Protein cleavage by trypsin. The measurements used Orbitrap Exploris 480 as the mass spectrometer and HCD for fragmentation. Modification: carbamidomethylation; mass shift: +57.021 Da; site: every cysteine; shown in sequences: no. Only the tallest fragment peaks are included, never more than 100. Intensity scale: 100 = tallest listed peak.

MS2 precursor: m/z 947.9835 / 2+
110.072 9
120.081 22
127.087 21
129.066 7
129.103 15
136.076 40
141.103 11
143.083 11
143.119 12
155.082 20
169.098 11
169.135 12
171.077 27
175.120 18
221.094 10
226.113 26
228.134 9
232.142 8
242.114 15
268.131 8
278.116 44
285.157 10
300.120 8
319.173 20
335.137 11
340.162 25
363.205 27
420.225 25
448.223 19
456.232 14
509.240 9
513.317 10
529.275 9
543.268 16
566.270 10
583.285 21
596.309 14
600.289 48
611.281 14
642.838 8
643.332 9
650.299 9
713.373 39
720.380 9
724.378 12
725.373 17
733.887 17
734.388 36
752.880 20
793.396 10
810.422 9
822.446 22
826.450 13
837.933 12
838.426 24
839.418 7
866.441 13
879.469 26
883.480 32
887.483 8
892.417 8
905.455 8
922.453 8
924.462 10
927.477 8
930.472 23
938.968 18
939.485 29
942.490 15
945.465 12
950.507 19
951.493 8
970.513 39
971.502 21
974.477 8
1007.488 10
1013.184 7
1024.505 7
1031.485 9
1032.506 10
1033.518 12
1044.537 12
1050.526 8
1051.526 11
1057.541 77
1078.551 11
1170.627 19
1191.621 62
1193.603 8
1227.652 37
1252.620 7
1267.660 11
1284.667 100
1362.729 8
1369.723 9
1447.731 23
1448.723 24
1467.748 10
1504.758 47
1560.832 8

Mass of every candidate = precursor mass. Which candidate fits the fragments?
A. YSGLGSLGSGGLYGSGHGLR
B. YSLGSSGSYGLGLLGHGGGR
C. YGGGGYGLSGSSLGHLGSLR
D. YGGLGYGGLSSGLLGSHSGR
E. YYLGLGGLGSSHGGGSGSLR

D
Matched b and y ions: 2 for A, 3 for B, 8 for C, 27 for D and 3 for E.

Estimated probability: 0.99
Fragment annotation: 175.120 (y1), 232.142 (y2), 319.173 (y3), 456.232 (y4), 543.268 (y5), 600.289 (y6), 713.373 (y7), 826.450 (y8), 883.480 (y9), 970.513 (y10), 1057.541 (y11), 529.275 (y11++), 1170.627 (y12), 1227.652 (y13), 1284.667 (y14), 642.838 (y14++), 1447.731 (y15), 724.378 (y15++), 1504.758 (y16), 752.880 (y16++), 837.933 (y18++), 866.441 (y19++), 221.094 (b2), 278.116 (b3), 448.223 (b5), 611.281 (b6), 838.426 (b9), 1267.660 (y14-NH3), 650.299 (b7-H2O), 420.225 (a5), 810.422 (a9), 938.968 (precursor-H2O++), 228.134 (int GGL), 285.157 (int GGLG), 335.137 (int GYGG), 110.072 (Imm-H), 136.076 (Imm-Y), 1448.723 (y15 iso1)